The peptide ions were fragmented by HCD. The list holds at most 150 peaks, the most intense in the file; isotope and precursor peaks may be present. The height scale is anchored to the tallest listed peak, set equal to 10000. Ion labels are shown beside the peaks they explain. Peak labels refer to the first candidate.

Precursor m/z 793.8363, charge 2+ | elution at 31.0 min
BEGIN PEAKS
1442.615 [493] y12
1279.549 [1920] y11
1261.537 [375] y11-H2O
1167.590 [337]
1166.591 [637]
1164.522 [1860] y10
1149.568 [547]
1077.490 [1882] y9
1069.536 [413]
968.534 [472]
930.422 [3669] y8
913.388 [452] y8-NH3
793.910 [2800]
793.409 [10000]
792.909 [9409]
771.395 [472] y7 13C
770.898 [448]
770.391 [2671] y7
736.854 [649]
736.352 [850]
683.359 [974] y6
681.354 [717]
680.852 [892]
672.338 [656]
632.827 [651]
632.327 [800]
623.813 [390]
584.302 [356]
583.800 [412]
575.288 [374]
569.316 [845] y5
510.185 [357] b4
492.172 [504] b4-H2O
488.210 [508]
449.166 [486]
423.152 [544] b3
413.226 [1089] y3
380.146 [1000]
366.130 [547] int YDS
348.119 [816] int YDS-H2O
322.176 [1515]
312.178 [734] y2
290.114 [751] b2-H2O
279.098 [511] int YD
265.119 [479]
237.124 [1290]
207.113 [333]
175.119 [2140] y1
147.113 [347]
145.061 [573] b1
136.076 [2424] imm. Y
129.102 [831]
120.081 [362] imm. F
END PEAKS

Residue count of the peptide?
13 amino acid residues.

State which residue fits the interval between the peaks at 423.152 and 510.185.
Subtraction gives 87.033, which matches the residue mass of serine (S) (87.032).

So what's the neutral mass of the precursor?
Neutral mass = 2 × (m/z − 1.00728) = 1585.658 Da.

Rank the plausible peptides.
(carb)-TYDSFC(cam)SNGVTHR
Assignment confidence: very high
Alternative assignments: none in contention

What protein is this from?
Integrin beta-2 (ITGB2, P05107), residues 381 to 393.

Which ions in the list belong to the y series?
y1, y2, y3, y5, y6, y7, y8, y9, y10, y11 and y12.